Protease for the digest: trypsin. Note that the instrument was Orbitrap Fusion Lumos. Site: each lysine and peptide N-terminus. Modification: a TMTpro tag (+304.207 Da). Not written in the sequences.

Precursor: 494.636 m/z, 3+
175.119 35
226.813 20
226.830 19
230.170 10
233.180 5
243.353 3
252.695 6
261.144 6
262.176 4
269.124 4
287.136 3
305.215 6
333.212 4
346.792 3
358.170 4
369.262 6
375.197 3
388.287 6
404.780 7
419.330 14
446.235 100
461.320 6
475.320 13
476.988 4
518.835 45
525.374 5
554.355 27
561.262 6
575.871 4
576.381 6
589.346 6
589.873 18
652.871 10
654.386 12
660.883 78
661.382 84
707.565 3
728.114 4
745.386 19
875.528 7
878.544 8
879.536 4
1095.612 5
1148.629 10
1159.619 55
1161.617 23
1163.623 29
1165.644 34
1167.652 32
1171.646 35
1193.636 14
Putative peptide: KAIDAAER
Conf.: very high, 99%
Formula: C52[13C]14H114N14[15N]4O19
Intensity explained: 33%
Cleavages seen: 7 of 7
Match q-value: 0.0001
Observed mass: 1480.886 Da
Identified fragments: [(175.12, "y1"), (375.20, "y3"), (446.24, "y4"), (561.26, "y5"), (745.39, "y7"), (369.26, "b1++"), (404.78, "b2++"), (461.32, "b3++"), (518.84, "b4++"), (554.36, "b5++"), (589.87, "b6++"), (287.14, "y2-NH3"), (358.17, "y3-NH3"), (305.22, "tag ion")]